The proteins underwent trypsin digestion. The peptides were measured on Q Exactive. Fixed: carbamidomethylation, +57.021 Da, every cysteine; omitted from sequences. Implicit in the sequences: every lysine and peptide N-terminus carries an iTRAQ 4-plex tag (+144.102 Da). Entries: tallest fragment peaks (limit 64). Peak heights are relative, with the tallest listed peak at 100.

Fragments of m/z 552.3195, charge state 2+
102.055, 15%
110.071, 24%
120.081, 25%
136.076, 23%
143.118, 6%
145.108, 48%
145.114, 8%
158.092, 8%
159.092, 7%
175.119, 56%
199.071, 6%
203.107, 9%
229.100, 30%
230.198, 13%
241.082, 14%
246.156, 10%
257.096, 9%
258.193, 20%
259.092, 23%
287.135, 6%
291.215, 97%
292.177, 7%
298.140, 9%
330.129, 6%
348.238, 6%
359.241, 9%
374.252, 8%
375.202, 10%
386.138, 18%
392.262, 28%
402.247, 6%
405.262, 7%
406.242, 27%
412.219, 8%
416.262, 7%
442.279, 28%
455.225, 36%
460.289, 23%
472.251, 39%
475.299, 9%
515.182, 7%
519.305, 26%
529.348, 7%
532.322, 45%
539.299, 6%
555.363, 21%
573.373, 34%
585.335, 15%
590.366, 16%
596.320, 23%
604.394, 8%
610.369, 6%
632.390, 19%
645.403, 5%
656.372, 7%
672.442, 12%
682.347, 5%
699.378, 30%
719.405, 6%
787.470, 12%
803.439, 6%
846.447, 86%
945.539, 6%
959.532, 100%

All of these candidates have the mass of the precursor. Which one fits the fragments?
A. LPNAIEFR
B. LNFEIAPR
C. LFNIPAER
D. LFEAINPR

LFNIPAER, candidate C.

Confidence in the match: 99%
Peak labels:
846.447,y7
175.119,y1
145.108,cleaved tag
472.251,y4
455.225,y4-NH3
699.378,y6
519.305,b3
120.081,imm. F
258.193,b1
632.390,b4
585.335,y5
102.055,imm. E
230.198,a1
375.202,y3
298.140,int(PAE)
604.394,a4
158.092,y1-NH3
405.262,b2
287.135,y2-NH3
682.347,y6-NH3